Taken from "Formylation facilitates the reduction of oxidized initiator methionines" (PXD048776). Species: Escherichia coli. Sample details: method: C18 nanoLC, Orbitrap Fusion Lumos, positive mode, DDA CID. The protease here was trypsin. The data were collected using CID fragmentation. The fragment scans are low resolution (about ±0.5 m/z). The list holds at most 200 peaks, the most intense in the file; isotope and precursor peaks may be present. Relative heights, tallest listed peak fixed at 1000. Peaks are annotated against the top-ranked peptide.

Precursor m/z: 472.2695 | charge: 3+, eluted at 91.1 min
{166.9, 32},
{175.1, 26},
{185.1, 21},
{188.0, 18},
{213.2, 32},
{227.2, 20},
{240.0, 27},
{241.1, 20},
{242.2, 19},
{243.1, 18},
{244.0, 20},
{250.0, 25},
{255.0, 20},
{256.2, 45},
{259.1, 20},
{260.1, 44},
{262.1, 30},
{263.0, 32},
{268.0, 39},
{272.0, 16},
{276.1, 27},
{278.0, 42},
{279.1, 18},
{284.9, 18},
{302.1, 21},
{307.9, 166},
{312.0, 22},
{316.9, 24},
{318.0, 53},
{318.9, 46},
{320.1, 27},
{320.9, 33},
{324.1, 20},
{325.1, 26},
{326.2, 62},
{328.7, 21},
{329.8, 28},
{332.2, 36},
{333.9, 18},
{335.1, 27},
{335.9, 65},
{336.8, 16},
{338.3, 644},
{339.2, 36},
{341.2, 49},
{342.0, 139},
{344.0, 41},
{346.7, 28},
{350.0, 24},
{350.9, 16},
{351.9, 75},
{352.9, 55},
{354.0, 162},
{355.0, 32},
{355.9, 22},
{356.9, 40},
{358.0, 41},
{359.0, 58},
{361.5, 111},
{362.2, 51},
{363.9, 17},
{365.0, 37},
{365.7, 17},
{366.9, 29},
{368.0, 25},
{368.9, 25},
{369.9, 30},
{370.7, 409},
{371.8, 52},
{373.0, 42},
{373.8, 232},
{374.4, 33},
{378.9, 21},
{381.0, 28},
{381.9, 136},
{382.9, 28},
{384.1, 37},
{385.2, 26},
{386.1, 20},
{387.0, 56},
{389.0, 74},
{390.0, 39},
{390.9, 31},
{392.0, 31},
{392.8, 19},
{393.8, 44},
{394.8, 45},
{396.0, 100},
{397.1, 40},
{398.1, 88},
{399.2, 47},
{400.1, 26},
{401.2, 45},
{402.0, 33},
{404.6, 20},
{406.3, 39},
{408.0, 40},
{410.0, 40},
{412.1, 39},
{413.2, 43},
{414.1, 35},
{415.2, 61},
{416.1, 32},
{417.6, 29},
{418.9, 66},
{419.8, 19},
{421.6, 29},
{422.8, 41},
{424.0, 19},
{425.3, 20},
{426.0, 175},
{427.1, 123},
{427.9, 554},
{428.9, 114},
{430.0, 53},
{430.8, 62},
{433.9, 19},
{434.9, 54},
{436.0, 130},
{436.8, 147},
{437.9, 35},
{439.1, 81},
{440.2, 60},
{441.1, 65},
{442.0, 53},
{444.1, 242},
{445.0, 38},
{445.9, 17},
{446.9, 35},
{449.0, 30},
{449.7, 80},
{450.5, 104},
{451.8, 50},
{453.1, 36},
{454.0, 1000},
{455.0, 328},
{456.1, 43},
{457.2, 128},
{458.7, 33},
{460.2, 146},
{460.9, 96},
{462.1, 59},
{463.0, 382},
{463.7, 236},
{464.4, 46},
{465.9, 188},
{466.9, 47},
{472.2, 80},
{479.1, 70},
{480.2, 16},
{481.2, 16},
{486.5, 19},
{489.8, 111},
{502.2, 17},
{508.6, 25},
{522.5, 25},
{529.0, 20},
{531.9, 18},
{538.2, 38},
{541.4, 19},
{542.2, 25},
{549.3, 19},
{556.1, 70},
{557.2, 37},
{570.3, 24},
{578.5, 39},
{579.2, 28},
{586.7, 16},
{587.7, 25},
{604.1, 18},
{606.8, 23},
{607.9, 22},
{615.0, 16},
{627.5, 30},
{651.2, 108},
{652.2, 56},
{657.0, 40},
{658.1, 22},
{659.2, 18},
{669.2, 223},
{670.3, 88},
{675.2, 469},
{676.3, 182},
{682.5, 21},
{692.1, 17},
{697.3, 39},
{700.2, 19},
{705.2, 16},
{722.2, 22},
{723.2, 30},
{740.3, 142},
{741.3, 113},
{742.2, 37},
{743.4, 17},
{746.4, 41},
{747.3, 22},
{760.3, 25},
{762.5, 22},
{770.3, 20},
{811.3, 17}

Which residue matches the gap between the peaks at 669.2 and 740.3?
The match is alanine (A): gap 71.1, residue mass 71.0.

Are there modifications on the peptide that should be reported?
No reportable modification.

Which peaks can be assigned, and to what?
338.3: y6^2
354.0: b3-H2O
355.0: b3-H2O iso1
370.7: b7^2
373.8: y7^2
465.9: y9^2
669.2: b6
670.3: b6 iso1
675.2: y6
676.3: y6 iso1
740.3: b7

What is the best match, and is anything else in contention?
EELLAIAPVFGQK
Certainty: 99%

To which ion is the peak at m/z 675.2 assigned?
m/z 675.2 corresponds to y6, i.e. the last 6 residues (PVFGQK), charge 1+.

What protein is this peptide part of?
Stringent starvation protein A (sspA, P0ACA5), residues 134 to 146.

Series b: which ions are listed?
b6 and b7.